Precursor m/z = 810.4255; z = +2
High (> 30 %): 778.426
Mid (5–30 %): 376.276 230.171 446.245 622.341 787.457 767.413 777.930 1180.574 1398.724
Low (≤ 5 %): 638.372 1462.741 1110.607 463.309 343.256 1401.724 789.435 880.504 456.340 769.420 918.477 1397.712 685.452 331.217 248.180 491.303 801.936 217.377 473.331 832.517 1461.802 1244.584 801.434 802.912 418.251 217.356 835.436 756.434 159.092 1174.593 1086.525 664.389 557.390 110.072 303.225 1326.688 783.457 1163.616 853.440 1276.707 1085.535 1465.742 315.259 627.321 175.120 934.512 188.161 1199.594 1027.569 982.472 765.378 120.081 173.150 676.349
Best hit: (tmt)-TDM(ox)FIEFDK(tmt)
Assignment confidence: firm
Could also be: none close
Formula: C68[13C]8H116N12[15N]2O22S | Theoretical neutral mass: 1618.8318 Da | Error: +2.8 ppm | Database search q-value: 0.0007
Interpreted peaks: immonium F = 120.081 | cleaved tag = 230.171 | a1 = 303.225 | b1 = 331.217 | y1 = 376.276 | a2 = 418.251 | b2 = 446.245 | y2 = 491.303 | y3 = 638.372 | b4-CH4SO = 676.349 | y4 = 767.413 | parent-CH4SO²⁺ = 778.426 | b5-CH4SO = 789.435 | b5-H2O = 835.436 | b5 = 853.440 | y5 = 880.504 | b6-CH4SO = 918.477 | b6 = 982.472 | y6 = 1027.569 | y7-CH4SO = 1110.607 | y7 = 1174.593 | b8-CH4SO = 1180.574 | b8 = 1244.584

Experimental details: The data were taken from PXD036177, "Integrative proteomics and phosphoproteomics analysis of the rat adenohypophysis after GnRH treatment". The biological source of the sample is Rattus norvegicus. Experimental condition: material: adenohypophysis; multiplexed conditions: negative control and GnRH (gonadorelin) treated. Digestion: trypsin. Fragmentation by HCD; spectra measured on Q Exactive HF.